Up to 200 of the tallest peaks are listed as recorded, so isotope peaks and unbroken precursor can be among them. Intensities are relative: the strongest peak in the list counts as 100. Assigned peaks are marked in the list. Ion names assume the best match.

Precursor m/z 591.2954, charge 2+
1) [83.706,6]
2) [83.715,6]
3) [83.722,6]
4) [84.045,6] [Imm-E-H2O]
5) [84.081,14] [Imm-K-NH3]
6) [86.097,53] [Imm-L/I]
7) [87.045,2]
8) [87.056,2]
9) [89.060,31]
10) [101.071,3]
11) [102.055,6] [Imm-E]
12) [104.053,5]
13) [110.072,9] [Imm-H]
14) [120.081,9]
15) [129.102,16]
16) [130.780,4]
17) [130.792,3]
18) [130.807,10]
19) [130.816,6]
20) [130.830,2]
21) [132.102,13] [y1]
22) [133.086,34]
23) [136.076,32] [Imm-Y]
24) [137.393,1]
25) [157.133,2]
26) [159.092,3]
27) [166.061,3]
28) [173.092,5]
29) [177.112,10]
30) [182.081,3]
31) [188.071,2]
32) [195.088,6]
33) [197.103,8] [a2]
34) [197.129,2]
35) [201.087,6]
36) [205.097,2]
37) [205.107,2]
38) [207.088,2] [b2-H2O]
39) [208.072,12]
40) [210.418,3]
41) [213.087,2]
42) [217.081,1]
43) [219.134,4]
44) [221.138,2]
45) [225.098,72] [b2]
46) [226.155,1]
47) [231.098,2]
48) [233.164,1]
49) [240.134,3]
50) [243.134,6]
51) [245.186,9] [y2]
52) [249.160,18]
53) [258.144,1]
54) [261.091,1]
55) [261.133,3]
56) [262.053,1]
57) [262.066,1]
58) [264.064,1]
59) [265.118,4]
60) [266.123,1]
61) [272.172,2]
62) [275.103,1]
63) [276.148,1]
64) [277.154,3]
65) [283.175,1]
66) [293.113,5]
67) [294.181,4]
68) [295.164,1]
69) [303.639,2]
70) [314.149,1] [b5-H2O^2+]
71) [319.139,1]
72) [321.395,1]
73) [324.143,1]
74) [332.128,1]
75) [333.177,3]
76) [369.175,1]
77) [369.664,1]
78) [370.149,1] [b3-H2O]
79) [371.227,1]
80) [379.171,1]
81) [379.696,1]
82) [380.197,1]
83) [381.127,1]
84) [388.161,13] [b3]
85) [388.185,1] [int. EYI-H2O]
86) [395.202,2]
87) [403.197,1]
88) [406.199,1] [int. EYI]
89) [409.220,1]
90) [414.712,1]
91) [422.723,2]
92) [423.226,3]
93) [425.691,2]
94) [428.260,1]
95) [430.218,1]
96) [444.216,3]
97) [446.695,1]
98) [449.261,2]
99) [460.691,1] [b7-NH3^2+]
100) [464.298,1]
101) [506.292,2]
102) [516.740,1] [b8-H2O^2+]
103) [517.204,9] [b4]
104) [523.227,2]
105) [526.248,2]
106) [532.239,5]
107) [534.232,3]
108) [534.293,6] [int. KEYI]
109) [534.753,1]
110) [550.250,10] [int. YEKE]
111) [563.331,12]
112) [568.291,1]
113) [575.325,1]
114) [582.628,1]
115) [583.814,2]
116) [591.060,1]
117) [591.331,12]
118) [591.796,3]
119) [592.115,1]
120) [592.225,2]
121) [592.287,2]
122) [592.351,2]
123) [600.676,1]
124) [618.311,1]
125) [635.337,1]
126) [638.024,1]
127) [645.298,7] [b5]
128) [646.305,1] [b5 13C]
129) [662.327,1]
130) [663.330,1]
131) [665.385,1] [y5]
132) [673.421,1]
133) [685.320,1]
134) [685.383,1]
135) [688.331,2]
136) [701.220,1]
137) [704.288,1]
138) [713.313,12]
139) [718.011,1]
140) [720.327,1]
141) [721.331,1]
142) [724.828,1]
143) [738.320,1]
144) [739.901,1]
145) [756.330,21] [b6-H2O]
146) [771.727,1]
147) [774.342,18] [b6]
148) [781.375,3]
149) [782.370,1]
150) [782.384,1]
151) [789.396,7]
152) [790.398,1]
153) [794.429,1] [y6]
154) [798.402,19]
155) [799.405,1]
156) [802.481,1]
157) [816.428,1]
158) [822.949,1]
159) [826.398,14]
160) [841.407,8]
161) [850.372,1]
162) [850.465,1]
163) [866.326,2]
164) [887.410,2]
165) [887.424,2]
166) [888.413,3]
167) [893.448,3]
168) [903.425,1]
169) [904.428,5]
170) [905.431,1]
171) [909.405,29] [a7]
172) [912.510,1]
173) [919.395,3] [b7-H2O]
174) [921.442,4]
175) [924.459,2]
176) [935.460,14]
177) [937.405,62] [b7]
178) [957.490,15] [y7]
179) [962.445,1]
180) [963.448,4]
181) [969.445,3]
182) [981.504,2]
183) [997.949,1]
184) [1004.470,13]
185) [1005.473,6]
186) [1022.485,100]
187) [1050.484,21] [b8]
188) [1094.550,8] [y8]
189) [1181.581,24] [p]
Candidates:
1. SHYEKEYIL, 0.99
Mods: none; Chemical formula: C55H80N12O17; Calculated monoisotopic mass: 1180.5764 Da; Error: -0.2 ppm; Intensity explained: 44%; Bonds covered: 8 of 8; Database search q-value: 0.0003; Protein: Sialin (SLC17A5, Q9NRA2); Organism: Homo sapiens; Residues whose order the peaks leave open: none

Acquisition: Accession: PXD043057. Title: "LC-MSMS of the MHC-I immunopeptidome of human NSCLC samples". Sample from Homo sapiens. The sample: material: lung tumor tissue; clinical group: non-small cell lung carcinoma; extract: MHC class I immunoprecipitation (W6/32), eluted peptides. The experiment did not involve protease digestion of the sample. Measured on orbitrap.